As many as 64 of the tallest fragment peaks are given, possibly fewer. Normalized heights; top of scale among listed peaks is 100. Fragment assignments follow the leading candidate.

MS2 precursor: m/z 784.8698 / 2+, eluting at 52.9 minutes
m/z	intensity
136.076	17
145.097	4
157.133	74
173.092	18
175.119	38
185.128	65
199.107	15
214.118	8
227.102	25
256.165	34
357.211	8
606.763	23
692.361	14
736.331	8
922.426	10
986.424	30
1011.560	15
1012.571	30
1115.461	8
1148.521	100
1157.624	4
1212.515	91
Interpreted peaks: y1+ +R = 175.119, y6+ = 736.331, y8+ +SY = 986.424, y9+ +E = 1115.461, y10+ +P = 1212.515, y10++ = 606.763, b2+ +AI = 185.128, b3+ +A = 256.165, b4+ +T = 357.211, y8-CH4SO+ = 922.426, y10-CH4SO+ = 1148.521, a2+ = 157.133, internal-AT-CO = 145.097, internal-AT = 173.092, internal-TP = 199.107, internal-PE = 227.102, imm(Y) = 136.076
Peptide matches: {"AIATPESYADM(ox)LDR": "70%", "AIATPESYADM(ox)IDR": "30%"}
Leucine and isoleucine cannot be told apart here.
Observed mass: 1567.725 Da

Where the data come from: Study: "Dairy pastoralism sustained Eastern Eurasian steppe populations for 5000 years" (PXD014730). Proteolysis: trypsin. Instrument | Q Exactive.